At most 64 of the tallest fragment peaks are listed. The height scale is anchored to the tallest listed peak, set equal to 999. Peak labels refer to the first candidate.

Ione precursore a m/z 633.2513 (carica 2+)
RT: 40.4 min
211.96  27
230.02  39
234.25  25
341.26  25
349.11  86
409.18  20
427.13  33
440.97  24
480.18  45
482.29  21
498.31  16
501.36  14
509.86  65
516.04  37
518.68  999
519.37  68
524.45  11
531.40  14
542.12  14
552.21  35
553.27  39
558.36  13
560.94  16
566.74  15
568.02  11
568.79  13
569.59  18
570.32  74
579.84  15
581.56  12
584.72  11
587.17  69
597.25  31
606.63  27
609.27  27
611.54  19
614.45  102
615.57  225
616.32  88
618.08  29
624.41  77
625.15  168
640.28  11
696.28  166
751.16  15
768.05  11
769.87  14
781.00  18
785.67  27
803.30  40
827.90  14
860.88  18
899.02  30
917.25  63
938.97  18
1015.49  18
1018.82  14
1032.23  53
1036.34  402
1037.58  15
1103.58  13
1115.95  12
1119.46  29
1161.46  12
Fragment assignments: 234.25 [y2] | 349.11 [y3] | 480.18 [y4] | 609.27 [y5] | 696.28 [y6] | 1036.34 [y9] | 518.68 [y9++] | 230.02 [b2] | 917.25 [b8] | 1032.23 [b9] | 1119.46 [b10] | 211.96 [b2-H2O] | 552.21 [b5-H2O] | 553.27 [b5-NH3] | 624.41 [p-H2O++] | 625.15 [p-NH3++]
Proposed sequence: DNPNESEMN[Deamidated]SK
Confidence: 99%
Alternative assignments: n/a
PTMs: deamidation on N9 | Elemental formula: C48H76N14O24S | Monoisotopic mass: 1264.4878 Da | Precursor mass error: +0.2 ppm | Intensity explained: 61% | Bond coverage: 7 of 10 | Species: Trichonephila clavipes | Observed mass: 1264.488 Da

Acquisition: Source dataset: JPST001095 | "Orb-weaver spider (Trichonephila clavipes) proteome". Material from Trichonephila clavipes was analysed. The sample: material: dragline silk. Digestion: trypsin. Note that the instrument was LTQ Orbitrap. Fragments were measured at unit resolution, so match them within 0.5 m/z.